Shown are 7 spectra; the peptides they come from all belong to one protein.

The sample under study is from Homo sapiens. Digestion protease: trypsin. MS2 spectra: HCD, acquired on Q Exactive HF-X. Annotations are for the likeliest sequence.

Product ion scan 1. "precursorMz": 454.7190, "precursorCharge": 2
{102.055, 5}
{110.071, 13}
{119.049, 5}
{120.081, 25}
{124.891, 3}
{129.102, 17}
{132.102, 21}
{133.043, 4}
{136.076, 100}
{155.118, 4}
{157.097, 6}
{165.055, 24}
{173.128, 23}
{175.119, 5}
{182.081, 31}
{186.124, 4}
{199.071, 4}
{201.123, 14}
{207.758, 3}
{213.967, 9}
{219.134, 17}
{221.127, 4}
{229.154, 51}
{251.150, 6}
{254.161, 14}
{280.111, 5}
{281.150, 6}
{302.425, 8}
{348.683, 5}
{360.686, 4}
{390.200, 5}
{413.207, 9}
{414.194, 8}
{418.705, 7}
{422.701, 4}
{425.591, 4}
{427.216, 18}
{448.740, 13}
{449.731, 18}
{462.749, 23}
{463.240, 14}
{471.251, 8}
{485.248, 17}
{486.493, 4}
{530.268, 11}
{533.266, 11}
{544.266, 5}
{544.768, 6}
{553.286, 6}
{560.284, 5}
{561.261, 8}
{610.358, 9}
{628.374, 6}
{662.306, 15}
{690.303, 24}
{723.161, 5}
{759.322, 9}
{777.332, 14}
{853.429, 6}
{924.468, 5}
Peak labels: 132.102 y1, 219.134 y2, 254.161 b2, 414.194 b3, 561.261 b4, 690.303 b5, 777.332 b6, 201.123 y2-H2O, 759.322 b6-H2O, 533.266 a4, 662.306 a5, 102.055 E immonium, 120.081 F immonium, 133.043 C(cam) immonium
Suggested sequence: RPC[Carbamidomethyl]FESL (good)

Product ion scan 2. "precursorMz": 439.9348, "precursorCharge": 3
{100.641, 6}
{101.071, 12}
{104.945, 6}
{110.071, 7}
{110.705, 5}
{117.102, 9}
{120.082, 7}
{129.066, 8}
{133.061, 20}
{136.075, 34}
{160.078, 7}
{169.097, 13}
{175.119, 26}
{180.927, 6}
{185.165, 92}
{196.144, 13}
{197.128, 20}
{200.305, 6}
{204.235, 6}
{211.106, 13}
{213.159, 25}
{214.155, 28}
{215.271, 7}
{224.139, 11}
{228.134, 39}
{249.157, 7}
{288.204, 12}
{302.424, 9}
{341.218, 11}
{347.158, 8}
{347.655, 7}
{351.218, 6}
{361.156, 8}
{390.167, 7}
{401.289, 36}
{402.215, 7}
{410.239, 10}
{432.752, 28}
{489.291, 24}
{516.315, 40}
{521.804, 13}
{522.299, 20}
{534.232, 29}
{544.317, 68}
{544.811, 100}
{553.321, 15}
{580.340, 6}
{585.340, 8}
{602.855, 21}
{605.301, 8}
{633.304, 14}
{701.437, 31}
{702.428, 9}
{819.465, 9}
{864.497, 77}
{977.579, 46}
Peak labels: 175.119 y1, 288.204 y2, 401.289 y3, 516.315 y4, 701.437 y5, 351.218 y5 2+, 864.497 y6, 432.752 y6 2+, 977.579 y7, 489.291 y7 2+, 553.321 y8 2+, 602.855 y9 2+, 213.159 b2, 341.218 b3, 544.317 y8-H2O 2+, 544.811 y8-NH3 2+, 185.165 a2, 228.134 internal-VQ, 101.071 Q immonium, 136.075 Y immonium
Suggested sequence: IVQIYK[Carbamidomethyl]DLLR (good)

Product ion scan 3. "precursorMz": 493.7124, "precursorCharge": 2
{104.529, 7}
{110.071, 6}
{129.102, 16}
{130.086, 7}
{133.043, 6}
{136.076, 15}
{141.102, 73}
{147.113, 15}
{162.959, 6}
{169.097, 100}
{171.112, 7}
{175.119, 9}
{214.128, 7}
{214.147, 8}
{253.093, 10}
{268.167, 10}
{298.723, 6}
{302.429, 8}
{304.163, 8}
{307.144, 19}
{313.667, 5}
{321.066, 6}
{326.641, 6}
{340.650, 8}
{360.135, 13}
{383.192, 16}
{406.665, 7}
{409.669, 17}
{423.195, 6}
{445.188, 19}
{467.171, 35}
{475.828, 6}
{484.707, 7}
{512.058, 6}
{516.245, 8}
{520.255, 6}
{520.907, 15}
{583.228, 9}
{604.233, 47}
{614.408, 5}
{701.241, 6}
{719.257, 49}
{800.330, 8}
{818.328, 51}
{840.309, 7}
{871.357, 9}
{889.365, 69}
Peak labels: 147.113 y1, 307.144 y2, 467.171 y3, 604.233 y4, 719.257 y5, 360.135 y5 2+, 818.328 y6, 409.669 y6 2+, 889.365 y7, 445.188 y7 2+, 169.097 b2, 268.167 b3, 383.192 b4, 520.255 b5, 340.650 b6 2+, 840.309 b7, 129.102 y1-H2O, 130.086 y1-NH3, 701.241 y5-H2O, 800.330 y6-H2O, 871.357 y7-H2O, 141.102 a2, 484.707 p-H2O 2+, 171.112 internal-AV, 253.093 internal-DH, 321.066 internal-C[Carbamidomethyl]C[Carbamidomethyl], 110.071 H immonium, 133.043 C(cam) immonium
Suggested sequence: PAVDHC[Carbamidomethyl]C[Carbamidomethyl]K (firm)

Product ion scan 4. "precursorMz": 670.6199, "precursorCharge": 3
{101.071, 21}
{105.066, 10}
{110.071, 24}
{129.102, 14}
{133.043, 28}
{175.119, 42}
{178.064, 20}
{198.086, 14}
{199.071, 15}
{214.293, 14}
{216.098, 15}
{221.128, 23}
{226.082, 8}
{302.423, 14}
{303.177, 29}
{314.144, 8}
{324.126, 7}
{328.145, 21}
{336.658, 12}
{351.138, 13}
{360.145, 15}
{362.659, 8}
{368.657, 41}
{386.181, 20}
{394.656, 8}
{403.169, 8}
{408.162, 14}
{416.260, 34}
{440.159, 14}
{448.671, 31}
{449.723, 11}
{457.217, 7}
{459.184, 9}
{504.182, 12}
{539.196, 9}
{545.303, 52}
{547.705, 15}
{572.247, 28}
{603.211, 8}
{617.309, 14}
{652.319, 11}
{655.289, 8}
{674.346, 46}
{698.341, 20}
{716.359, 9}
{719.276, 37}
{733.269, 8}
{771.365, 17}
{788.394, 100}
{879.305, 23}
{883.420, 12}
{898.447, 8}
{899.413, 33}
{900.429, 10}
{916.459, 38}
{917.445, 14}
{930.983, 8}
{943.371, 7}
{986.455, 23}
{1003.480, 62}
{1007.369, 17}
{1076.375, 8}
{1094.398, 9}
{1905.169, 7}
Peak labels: 175.119 y1, 303.177 y2, 416.260 y3, 545.303 y4, 674.346 y5, 788.394 y6, 916.459 y7, 1003.480 y8, 386.181 b3, 457.217 b4, 572.247 b5, 719.276 b6, 360.145 b6 2+, 879.305 b7, 440.159 b7 2+, 1007.369 b8, 504.182 b8 2+, 1094.398 b9, 547.705 b9 2+, 733.269 b12 2+, 771.365 y6-NH3, 898.447 y7-H2O, 899.413 y7-NH3, 449.723 y7-H2O 2+, 986.455 y8-NH3, 351.138 b6-H2O 2+, 943.371 b8-CH4SO, 1076.375 b9-H2O, 539.196 b9-NH3 2+, 603.211 b10-NH3 2+, 221.128 a2, 198.086 internal-QS-H2O, 216.098 internal-QS, 459.184 internal-SQNE, 101.071 Q immonium, 110.071 H immonium, 133.043 C(cam) immonium
Suggested sequence: TFHADM[Oxidation]C[Carbamidomethyl]QSQNEELQR (firm)

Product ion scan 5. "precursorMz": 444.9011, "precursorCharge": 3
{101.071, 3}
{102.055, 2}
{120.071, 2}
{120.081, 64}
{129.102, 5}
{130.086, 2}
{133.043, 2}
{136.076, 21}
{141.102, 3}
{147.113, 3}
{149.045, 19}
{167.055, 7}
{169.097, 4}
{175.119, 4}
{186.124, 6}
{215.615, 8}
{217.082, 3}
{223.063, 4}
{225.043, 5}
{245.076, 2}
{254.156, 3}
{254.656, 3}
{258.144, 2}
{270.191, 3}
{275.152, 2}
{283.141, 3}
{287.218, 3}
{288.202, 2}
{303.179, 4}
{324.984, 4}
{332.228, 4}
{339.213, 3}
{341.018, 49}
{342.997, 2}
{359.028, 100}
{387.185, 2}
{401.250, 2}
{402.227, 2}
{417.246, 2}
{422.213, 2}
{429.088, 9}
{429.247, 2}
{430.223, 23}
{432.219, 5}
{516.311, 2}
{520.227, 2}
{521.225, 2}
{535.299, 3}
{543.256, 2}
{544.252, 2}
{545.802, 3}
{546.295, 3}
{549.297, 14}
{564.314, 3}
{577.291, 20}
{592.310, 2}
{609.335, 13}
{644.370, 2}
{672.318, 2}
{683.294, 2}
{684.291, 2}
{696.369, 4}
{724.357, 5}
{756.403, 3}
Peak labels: 147.113 y1, 332.228 y2, 609.335 y4, 756.403 y5, 270.191 b2, 430.223 b3, 215.615 b3 2+, 577.291 b4, 724.357 b5, 129.102 y1-H2O, 130.086 y1-NH3, 429.247 y3-NH3, 592.310 y4-NH3, 402.227 a3, 549.297 a4, 696.369 a5, 120.081 F immonium, 133.043 C(cam) immonium, 136.076 Y immonium
Suggested sequence: RLC[Carbamidomethyl]FFYNK[Carbamidomethyl]K (good)

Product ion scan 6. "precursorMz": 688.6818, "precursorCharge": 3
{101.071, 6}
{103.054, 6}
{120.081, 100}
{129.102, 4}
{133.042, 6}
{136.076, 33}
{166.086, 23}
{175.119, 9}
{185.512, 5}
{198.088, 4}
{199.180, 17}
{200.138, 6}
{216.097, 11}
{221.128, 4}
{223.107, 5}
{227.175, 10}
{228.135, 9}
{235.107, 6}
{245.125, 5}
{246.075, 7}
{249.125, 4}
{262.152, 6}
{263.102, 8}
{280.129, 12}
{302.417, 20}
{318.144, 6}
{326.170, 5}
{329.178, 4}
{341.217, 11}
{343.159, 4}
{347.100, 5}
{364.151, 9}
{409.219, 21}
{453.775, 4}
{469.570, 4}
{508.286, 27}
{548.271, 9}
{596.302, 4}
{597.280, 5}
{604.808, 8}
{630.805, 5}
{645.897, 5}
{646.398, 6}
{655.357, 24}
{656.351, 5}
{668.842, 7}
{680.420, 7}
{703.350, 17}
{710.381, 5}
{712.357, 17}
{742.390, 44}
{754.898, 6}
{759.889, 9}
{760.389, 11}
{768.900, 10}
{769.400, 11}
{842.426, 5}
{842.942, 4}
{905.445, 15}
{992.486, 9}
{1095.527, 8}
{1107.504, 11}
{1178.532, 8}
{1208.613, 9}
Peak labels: 166.086 y1, 280.129 y2, 508.286 b4, 1095.527 b9, 548.271 b9 2+, 1208.613 b10, 604.808 b10 2+, 668.842 b11 2+, 712.357 b12 2+, 768.900 b13 2+, 842.426 b14 2+, 263.102 y2-NH3, 364.151 y3-NH3, 596.302 b10-NH3 2+, 703.350 b12-H2O 2+, 759.889 b13-H2O 2+, 760.389 b13-NH3 2+, 198.088 internal-QS-H2O, 216.097 internal-QS, 221.128 internal-FT-CO, 249.125 internal-FT, 101.071 Q immonium, 120.081 F immonium, 769.400 b13 2+ isotope
Suggested sequence: LKHELTDEELQSLFTNF (firm)

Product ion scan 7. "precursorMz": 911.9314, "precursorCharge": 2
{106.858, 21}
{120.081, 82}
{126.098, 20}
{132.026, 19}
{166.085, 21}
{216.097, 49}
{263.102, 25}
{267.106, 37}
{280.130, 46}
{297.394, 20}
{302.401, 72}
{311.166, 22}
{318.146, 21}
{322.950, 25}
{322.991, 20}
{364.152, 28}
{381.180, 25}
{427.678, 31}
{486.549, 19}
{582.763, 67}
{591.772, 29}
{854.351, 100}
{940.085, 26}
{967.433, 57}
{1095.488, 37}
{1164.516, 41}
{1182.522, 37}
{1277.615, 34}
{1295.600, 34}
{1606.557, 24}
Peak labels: 166.085 y1, 280.130 y2, 381.180 y3, 267.106 b2, 854.351 b7, 427.678 b7 2+, 967.433 b8, 1095.488 b9, 1182.522 b10, 591.772 b10 2+, 1295.600 b11, 263.102 y2-NH3, 364.152 y3-NH3, 1164.516 b10-H2O, 582.763 b10-H2O 2+, 1277.615 b11-H2O, 216.097 internal-QS, 120.081 F immonium
Suggested sequence: HELTDEELQSLFTNF (firm)

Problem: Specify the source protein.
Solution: Afamin (AFM, P43652).

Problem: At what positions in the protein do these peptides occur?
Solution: RLCFFYNKK (122-130), IVQIYKDLLR (373-382), PAVDHCCK (493-500), RPCFESL (507-513), TFHADMCQSQNEELQR (530-545), LKHELTDEELQSLFTNF (557-573), HELTDEELQSLFTNF (559-573).

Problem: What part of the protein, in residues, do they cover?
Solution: The covered part amounts to 67 of 599 residues (11%).